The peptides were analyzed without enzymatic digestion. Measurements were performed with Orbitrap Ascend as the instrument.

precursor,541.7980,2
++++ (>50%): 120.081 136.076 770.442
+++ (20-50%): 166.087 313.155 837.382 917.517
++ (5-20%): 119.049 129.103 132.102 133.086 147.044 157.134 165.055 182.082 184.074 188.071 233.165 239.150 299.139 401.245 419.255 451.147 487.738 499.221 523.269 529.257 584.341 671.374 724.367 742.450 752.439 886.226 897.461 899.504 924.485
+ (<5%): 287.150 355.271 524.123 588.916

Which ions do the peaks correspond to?
120.081 is imm F, 166.087 is y1, 313.155 is y2, 355.271 is b3, 584.341 is b5, 671.374 is b6, 742.450 is a7, 770.442 is b7, 899.504 is b8-H2O, 917.517 is b8

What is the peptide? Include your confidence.
KLINDSVFF
P(correct): 99%